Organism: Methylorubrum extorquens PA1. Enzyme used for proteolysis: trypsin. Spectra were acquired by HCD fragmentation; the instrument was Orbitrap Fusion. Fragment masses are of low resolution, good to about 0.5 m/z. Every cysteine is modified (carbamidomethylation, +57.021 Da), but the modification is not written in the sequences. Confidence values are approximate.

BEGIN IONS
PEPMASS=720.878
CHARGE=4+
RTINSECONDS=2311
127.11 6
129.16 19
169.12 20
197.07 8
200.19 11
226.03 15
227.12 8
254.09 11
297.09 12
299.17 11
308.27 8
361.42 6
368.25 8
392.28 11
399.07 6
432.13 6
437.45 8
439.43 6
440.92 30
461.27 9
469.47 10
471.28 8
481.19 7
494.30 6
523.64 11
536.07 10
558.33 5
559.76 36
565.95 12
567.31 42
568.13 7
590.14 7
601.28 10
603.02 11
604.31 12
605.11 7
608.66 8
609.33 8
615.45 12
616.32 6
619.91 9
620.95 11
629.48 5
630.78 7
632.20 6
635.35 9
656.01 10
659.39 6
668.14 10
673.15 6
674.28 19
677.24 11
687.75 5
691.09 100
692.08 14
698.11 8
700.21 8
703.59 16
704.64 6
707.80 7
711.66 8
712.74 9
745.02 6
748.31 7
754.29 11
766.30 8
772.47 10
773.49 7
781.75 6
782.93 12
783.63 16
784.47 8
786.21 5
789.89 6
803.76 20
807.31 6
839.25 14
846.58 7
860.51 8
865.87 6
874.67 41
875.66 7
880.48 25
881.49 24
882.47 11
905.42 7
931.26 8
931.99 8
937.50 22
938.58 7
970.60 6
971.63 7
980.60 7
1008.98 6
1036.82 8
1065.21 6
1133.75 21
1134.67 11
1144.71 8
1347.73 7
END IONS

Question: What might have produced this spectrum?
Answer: RCDATPAKPAAVAAPQAAPVGPPAPSQQR (99%)

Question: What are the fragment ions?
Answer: a_1 at 129.16, b_2-H2O at 299.17, y_5^2+ at 308.27, y_7^2+ at 392.28, b_3 at 432.13, y_8^2+ at 440.92, b_14^3+ at 461.27, y_9^2+ at 469.47, b_17^3+ at 559.76, y_11^2+ at 567.31, y_12^2+ at 603.02, b_5 at 604.31, y_5 at 615.45, y_5 13C at 616.32, b_12^2+ at 619.91, b_14^2+ at 691.09, b_22^3+ at 700.21, b_7 at 772.47, y_7 at 783.63, y_7 13C at 784.47, b_16^2+ at 803.76, b_17^2+ at 839.25, b_18^2+ at 874.67, y_8 at 880.48, y_9 at 937.50, y_9 13C at 938.58, b_9-NH3 at 980.60, y_11 or b_24^2+ at 1133.75